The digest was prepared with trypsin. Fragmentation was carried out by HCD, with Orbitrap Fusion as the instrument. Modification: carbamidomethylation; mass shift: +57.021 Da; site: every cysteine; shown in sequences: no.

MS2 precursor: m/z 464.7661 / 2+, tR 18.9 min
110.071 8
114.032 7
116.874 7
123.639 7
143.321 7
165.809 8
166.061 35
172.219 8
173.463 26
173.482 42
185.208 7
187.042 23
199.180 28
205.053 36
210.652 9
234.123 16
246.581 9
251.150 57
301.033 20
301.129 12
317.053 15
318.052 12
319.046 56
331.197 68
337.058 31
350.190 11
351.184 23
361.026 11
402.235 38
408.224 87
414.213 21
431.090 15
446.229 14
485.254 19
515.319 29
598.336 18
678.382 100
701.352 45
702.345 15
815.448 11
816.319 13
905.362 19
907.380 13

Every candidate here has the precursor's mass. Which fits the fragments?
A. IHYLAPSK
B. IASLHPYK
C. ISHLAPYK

IHYLAPSK, candidate A. Ion types: b and y; matched: 9 for A, 2 for B and 2 for C.

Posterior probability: 99%
Peak assignments:
678.38 y6
408.22 y7++
331.20 y3
251.15 b2
402.24 y4
515.32 y5
414.21 b3
485.25 int HYLA
598.34 b5
301.13 int HY
815.45 y7
110.07 Imm-H